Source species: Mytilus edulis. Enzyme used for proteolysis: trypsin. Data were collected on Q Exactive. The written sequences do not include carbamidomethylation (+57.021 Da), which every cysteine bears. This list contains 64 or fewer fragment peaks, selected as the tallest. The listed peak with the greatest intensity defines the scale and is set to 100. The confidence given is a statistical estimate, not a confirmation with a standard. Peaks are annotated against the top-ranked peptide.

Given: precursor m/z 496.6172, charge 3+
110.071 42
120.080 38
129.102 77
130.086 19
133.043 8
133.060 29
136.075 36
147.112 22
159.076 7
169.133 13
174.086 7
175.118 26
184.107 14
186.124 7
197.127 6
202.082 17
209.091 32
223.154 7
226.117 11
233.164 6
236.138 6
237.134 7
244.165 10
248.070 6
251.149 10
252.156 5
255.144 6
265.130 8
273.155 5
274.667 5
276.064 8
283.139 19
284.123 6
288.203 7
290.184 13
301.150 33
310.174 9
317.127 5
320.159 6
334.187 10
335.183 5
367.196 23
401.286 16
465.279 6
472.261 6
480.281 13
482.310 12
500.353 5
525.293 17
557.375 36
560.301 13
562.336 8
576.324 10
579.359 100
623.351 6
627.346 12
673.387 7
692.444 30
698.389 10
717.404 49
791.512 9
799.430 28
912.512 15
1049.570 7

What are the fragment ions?
147.112  y1
310.174  y2
367.196  y3
480.281  y4
627.346  y5
698.389  y6
799.430  y7
912.512  y8
1049.570  y9
525.293  y9^2
623.351  y11^2
576.324  b5
129.102  y1-H2O
130.086  y1-NH3
226.117  b2-NH3
320.159  int. TAF
334.187  int. PVH
110.071  immonium H
120.080  immonium F
136.075  immonium Y

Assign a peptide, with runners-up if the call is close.
NKPVHLTAFIGYK
ID confidence: 99%

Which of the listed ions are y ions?
y1, y2, y3, y4, y5, y6, y7, y8, y9 and y11.

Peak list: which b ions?
b5.

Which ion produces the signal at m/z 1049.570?
The peak at m/z 1049.570 is the ion y9, which here means the last 9 residues (HLTAFIGYK), charge 1+.